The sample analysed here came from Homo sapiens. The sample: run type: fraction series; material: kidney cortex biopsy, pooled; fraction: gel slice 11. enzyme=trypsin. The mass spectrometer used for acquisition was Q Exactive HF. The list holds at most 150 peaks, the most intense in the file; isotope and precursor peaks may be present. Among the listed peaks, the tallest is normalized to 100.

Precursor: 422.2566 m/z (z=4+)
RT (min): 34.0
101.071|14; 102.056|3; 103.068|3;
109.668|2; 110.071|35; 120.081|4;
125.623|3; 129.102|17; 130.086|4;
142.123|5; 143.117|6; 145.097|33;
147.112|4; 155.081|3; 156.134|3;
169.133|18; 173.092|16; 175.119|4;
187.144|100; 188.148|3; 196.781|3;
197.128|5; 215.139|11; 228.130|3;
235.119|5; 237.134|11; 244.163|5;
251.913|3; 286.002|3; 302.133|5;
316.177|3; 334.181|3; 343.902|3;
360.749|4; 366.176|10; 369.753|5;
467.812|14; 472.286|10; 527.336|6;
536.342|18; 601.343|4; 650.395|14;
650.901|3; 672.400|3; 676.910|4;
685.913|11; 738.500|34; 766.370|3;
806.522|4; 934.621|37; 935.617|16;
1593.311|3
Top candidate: TITAEVHPVPLRKPK
Probability correct: 0.99
PTMs: none; Elemental formula: C77H132N22O20; Calculated mass: 1684.9988 Da; Error: -0.9 ppm; Protein's organism: Homo sapiens; Precursor neutral mass: 1684.997 Da; Order taken from the database: T1-I2, E5-V6, P8-V9, P10-K13
Ions assigned: {"187.144": "a2", "934.621": "y8", "110.071": "immonium H", "738.500": "y6", "145.097": "internal TA-CO", "536.342": "y9(2+)", "129.102": "y1-H2O", "173.092": "internal TA", "935.617": "y8 M+1", "467.812": "y8(2+)", "650.395": "y11(2+)", "215.139": "b2", "237.134": "internal VH", "685.913": "y12(2+)", "366.176": "internal EVH", "369.753": "y6(2+)", "244.163": "y2", "302.133": "internal TAE", "235.119": "internal HP", "197.128": "b2-H2O", "130.086": "y1-NH3", "147.112": "y1", "676.910": "y12-H2O(2+)", "650.901": "y11(2+) M+1", "188.148": "a2 M+1", "102.056": "immonium E", "155.081": "internal TA-H2O"}